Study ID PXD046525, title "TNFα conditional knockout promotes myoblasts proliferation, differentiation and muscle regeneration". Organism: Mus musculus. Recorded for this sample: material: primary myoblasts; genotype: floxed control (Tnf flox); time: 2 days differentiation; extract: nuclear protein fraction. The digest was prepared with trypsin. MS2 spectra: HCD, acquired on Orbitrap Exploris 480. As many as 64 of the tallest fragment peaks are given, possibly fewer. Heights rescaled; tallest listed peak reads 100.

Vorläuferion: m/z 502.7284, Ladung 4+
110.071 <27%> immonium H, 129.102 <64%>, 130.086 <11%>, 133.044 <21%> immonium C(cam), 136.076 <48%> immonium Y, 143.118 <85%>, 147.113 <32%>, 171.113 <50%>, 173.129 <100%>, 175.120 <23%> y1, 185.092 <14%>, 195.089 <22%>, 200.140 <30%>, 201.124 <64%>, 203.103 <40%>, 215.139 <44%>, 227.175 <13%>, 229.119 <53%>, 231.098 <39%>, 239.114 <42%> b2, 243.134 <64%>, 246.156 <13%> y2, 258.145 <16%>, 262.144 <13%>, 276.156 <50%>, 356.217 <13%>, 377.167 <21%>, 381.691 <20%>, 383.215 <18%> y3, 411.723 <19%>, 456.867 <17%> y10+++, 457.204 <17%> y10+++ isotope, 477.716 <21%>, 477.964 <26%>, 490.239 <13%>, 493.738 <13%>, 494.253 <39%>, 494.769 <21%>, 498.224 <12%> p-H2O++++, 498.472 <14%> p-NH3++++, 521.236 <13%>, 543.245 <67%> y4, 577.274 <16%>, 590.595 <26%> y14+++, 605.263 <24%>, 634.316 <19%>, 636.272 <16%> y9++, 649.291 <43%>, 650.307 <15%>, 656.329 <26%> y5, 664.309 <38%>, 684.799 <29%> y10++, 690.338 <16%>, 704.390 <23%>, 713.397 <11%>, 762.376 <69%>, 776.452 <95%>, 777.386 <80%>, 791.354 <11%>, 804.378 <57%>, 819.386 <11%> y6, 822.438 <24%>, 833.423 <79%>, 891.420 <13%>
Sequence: THSGEKPYEC[+57.0215]YIC[+57.0215]HAR - almost certain
Modifications: carbamidomethylation on C10 and carbamidomethylation on C13 | Bonds covered: 9 of 15 | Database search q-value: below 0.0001 | Protein match: Transcriptional repressor CTCF (Ctcf, Q61164) | Residues: 400-415 | Taxon: Mus musculus